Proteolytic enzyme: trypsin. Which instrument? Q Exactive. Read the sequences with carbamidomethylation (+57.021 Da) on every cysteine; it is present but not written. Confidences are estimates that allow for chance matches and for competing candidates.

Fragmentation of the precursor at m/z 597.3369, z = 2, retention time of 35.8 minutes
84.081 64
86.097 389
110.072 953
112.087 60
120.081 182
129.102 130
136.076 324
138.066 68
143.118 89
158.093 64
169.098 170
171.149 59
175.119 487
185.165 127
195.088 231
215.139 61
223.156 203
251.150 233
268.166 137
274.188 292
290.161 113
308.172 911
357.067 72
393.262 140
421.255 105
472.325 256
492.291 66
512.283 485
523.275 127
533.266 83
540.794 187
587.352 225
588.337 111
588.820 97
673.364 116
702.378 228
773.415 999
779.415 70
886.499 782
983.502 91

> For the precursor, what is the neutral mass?
Neutral mass = 2 × (m/z − 1.00728) = 1192.659 Da.

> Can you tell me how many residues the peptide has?
Its length is 11 residues.

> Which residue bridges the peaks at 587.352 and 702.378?
The residue matching the gap of 115.026 is aspartate (D), residue mass 115.027.

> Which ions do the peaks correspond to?
86.097 = immonium L/I; 110.072 = immonium H; 112.087 = immonium R-17; 143.118 = a(2); 158.093 = y(1)-17; 175.119 = y(1); 195.088 = internal-GH; 223.156 = internal-HL-28; 251.150 = internal-HL; 290.161 = b(3)-18; 308.172 = b(3); 393.262 = a(4); 421.255 = b(4); 472.325 = y(4); 492.291 = b(5); 512.283 = y(9)(2+); 540.794 = y(10)(2+); 587.352 = y(5); 588.820 = p-17(2+); 702.378 = y(6); 773.415 = y(7); 886.499 = y(8)

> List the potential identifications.
  LGHLADDAILR, 0.99

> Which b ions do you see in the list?
b3, b4 and b5.

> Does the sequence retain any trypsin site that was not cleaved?
None.